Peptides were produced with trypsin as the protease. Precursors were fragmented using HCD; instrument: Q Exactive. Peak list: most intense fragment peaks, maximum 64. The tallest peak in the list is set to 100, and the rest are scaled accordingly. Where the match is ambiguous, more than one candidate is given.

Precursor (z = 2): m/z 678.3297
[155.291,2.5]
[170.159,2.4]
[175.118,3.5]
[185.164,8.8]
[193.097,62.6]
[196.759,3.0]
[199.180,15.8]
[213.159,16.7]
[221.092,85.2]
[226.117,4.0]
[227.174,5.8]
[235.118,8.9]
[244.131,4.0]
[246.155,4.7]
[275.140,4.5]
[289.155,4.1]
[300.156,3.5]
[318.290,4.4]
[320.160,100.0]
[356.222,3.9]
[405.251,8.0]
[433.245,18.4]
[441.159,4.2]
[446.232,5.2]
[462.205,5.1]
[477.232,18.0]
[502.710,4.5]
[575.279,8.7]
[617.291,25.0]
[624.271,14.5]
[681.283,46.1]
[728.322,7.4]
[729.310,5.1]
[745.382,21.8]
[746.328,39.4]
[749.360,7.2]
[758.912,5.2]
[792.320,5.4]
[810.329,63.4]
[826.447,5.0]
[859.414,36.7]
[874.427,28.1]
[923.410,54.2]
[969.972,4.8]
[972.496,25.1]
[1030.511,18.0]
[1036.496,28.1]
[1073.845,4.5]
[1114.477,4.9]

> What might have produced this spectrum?
#1 GYVLIEGM[Oxidation]NTDK (prob. 99%)

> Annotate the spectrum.
185.164 [internal-VL-CO]; 193.097 [a2]; 199.180 [internal-LI-CO]; 213.159 [internal-VL]; 221.092 [b2]; 227.174 [internal-LI]; 244.131 [y2-H2O]; 300.156 [internal-IEG]; 320.160 [b3]; 405.251 [a4]; 433.245 [b4]; 462.205 [y8++]; 477.232 [y4]; 617.291 [y6-CH4SO]; 624.271 [y5]; 681.283 [y6]; 746.328 [y7-CH4SO]; 792.320 [y7-H2O]; 810.329 [y7]; 859.414 [y8-CH4SO]; 923.410 [y8]; 972.496 [y9-CH4SO]; 1036.496 [y9]

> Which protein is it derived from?
Transcription elongation factor Spt5 (spt5, R9TC42, Methanomassiliicoccus intestinalis), residues 186 to 197 (other genes whose proteins hold it: 1).